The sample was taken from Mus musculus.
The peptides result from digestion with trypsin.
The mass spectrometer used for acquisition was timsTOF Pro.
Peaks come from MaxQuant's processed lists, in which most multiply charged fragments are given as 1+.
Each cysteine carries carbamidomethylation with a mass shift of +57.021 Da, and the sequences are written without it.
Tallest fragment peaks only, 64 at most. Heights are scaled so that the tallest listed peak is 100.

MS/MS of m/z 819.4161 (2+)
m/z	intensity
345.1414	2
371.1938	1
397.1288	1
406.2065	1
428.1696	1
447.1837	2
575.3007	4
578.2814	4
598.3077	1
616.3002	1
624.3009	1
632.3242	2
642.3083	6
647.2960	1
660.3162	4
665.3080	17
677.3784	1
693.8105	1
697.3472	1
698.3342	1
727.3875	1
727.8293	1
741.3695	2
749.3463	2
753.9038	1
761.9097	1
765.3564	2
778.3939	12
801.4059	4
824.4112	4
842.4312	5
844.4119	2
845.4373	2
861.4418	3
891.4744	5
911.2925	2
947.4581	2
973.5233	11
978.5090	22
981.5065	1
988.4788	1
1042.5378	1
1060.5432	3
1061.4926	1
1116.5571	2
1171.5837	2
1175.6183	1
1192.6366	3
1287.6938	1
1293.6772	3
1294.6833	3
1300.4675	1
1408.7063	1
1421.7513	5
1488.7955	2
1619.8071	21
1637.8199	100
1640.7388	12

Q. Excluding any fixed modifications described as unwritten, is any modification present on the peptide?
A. The answer is yes: hydroxyisobutyrylation on K5.

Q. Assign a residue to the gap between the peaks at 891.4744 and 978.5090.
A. A gap of 87.0346 fits serine (S), residue mass 87.0320.

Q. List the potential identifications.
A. DTQTK[hydroxyisobutyryl]SIISETSNK (very likely)

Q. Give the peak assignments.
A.
- 345.1414: b3
- 428.1696: b4-H2O
- 578.2814: y5
- 632.3242: a5
- 642.3083: b5-H2O
- 647.2960: y6-H2O
- 660.3162: b5
- 665.3080: y6
- 761.9097: y13 2+
- 778.3939: y7
- 842.4312: b7-H2O
- 891.4744: y8
- 973.5233: b8
- 978.5090: y9
- 1042.5378: b9-H2O
- 1060.5432: b9
- 1171.5837: b10-H2O
- 1175.6183: y10-NH3
- 1192.6366: y10
- 1293.6772: y11
- 1294.6833: y11 isotope
- 1421.7513: y12
- 1637.8199: precursor

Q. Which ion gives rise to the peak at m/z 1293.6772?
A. It is y11 at m/z 1293.6772: the last 11 residues (TKSIISETSNK), charge 1+.

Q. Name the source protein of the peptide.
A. Coiled-coil domain-containing protein 90B, mitochondrial (Ccdc90b, Q8C3X2), residues 199 to 212.

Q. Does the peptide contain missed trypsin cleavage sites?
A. None present.

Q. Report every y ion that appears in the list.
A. y5, y6, y7, y8, y9, y10, y11, y12 and y13.